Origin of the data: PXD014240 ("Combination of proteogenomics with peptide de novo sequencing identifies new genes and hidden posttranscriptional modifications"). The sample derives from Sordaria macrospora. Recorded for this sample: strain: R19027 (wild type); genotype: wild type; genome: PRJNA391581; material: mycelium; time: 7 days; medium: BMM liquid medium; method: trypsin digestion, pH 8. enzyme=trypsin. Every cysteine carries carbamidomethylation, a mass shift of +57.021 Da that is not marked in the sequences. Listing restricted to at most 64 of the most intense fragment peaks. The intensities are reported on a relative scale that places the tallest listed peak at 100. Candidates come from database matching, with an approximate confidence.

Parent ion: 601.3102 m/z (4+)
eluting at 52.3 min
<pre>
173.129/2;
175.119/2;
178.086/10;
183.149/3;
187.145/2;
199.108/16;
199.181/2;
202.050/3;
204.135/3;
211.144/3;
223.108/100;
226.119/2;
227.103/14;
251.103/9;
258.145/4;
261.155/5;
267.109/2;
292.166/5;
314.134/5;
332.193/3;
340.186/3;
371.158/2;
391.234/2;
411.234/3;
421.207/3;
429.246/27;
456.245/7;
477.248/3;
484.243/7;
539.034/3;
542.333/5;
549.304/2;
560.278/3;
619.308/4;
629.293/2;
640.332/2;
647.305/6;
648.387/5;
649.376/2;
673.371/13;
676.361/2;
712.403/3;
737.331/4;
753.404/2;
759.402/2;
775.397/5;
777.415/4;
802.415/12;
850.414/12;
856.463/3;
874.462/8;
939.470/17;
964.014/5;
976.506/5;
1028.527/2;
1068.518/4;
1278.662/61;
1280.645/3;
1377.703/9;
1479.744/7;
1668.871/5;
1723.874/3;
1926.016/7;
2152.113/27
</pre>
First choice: SYPESGLYKVPLEHEMLPAGGK - 99%
Mods: none
Precursor mass error: +5.4 ppm
Explained intensity: 77%
Cleavages seen: 15 of 21
Organism: Sordaria macrospora
Observed mass: 2401.212 Da
What each peak is:
204.135,y(2)
261.155,y(3)
332.193,y(4)
429.246,y(5)
542.333,y(6)
673.371,y(7)
802.415,y(8)
939.470,y(9)
1068.518,y(10)
1278.662,y(12)
1377.703,y(13)
753.404,y(14)++
1668.871,y(15)
1926.016,y(18)
2152.113,y(20)
251.103,b(2)
223.108,a(2)
183.149,int(PL-CO)
199.108,int(PE-CO)
211.144,int(PL)
226.119,int(PAG)
227.103,int(PE)
258.145,int(SGL)
267.109,int(EH)
292.166,int(YK)
314.134,int(PES)
340.186,int(PLE)
371.158,int(PESG)
391.234,int(YKV)
421.207,int(SGLY)
477.248,int(PLEH)
484.243,int(PESGL)
647.305,int(PESGLY)
737.331,int(PLEHEM)